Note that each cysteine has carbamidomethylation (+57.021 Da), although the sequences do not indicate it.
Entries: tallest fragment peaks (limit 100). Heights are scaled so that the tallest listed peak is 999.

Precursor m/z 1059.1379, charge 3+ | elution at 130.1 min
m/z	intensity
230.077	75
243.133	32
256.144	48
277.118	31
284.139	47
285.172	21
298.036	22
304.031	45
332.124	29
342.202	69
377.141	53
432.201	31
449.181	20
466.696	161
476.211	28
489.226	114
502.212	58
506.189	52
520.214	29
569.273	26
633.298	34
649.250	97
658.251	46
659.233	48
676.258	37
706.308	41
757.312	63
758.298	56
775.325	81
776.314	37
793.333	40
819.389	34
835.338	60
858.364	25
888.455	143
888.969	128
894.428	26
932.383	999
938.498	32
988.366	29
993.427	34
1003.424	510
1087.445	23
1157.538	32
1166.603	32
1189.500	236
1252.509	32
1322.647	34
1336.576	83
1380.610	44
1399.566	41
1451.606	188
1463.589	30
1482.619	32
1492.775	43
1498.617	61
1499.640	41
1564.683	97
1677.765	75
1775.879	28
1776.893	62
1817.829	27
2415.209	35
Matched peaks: b2 230.077, internal PW-CO 256.144, internal FE 277.118, internal PW 284.139, internal IID 342.202, b3 377.141, y3 432.201, internal DFW 449.181, y7^2+ 466.696, internal NDFV 476.211, y4 489.226, y8^2+ 502.212, b4 506.189, y5 649.250, b6-H2O 676.258, b7-H2O 775.325, b7-NH3 776.314, b7 793.333, y6 835.338, y7 932.383, y8 1003.424, y9 1189.500, b11 1252.509, y10 1336.576, b12 1399.566, y11 1451.606, b13 1498.617, y12 1564.683, y13 1677.765
Candidates: {"DNFESTVTENDFVIIDFWAPWCGPCR": "very strong"}
Modifications: only the fixed ones
Formula: C143H199N35O44S2
Mass error: +2.1 ppm
Intensity explained: 71%
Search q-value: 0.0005
Residues the ladder does not order: D1-N2, S5-V7, T8-D11, P24-R26

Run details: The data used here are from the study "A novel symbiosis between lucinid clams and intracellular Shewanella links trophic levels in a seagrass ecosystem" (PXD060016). Experimental condition: organism: Loripes orbiculatus with symbionts (Candidatus Thiodiazotropha taylori, Shewanella sp.); material: gill tissue; setting: intertidal seagrass sediment. Peptides were generated by digestion with trypsin. Note that the data were acquired on Q Exactive HF with HCD fragmentation.